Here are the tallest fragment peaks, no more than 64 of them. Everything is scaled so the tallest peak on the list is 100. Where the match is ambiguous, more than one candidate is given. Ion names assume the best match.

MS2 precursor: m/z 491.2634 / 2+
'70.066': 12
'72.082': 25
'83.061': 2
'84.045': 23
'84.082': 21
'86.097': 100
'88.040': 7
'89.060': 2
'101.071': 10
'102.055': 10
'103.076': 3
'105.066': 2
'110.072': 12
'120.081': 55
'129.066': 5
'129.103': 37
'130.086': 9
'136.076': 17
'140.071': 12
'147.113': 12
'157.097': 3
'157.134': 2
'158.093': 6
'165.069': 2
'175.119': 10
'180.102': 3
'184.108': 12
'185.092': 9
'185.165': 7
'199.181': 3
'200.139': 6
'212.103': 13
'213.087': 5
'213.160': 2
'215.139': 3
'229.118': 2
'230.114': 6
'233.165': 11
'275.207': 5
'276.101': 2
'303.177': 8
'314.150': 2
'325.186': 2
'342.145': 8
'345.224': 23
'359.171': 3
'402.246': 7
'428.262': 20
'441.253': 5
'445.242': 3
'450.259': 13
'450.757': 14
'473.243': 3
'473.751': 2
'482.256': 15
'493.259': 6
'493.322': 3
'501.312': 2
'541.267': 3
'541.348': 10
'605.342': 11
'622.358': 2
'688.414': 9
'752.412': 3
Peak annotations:
y1 +R 175.119
y3 +GL 345.224
y5 +IM[Oxidation] 605.342
y5^2+ 303.177
y6 +F 752.412
b2 +QT 230.114
y1-NH3 158.093
y4-CH4SO 428.262
y5-CH4SO 541.348
y6-CH4SO 688.414
b2-H2O 212.103
b2-NH3 213.087
b3-H2O 359.171
b4-NH3 473.243
a1 101.071
precursor-H2O^2+ 482.256
Imm-Q-NH3 84.045
Imm-L/I 86.097
Imm-F 120.081
Call: QTFIM[Oxidation]GLR, confident, 98%
Precursor error: +0.9 ppm; Explained intensity: 50%; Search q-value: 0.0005; Observed mass: 980.512 Da

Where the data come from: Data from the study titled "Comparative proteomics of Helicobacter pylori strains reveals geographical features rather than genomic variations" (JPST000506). Recorded for this sample: organism: Helicobacter pylori. The proteins were cleaved with trypsin.